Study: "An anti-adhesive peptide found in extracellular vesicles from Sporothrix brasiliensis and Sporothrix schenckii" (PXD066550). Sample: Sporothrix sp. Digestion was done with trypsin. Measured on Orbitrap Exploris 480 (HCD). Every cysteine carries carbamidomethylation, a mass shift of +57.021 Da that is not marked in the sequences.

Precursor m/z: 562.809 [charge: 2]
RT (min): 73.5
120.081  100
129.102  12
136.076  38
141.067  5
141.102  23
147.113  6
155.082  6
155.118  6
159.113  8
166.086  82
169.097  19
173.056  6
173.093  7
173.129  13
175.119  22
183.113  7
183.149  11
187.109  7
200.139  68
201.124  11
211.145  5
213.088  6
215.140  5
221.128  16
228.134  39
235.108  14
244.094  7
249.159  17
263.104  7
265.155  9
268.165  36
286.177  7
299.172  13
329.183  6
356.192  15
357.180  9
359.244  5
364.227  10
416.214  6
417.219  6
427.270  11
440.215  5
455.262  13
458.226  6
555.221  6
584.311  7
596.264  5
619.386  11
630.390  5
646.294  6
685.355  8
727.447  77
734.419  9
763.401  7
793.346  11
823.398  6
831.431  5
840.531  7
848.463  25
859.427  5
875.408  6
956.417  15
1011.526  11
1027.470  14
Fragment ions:
immonium F 120.081
immonium Y 136.076
y1 175.119
a2 249.159
y3 359.244
y5 619.386
y6 734.419
y7-17 831.431
y7 848.463
y8 1011.526
Candidate peptides: {"IYNDFIALR": "99%"}
Chemical formula: C53H81N13O14; Calculated mass: 1123.6026 Da; Explained intensity: 25%; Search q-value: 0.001; Precursor neutral mass: 1123.603 Da; Order not shown by the fragments: F5-I6, A7-L8